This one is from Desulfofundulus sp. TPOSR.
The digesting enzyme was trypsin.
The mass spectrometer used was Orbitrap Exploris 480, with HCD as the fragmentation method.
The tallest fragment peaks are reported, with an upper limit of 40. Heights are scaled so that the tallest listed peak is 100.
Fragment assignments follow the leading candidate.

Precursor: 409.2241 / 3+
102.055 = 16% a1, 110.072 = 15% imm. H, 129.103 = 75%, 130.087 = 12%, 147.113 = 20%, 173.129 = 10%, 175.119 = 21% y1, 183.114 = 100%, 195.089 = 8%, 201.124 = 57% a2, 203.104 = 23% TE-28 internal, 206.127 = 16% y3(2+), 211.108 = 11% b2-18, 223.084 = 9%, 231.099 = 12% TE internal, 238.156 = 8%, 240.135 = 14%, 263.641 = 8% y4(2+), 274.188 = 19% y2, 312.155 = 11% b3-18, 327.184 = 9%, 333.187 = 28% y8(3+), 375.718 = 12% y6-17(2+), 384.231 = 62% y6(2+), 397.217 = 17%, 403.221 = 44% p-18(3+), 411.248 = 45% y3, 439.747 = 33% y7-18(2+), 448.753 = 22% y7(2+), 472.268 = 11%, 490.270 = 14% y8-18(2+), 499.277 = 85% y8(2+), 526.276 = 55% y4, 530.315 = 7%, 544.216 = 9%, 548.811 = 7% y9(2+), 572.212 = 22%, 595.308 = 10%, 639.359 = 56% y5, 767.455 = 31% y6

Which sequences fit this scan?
{"EVTEKIS(fo)HVR": "good"}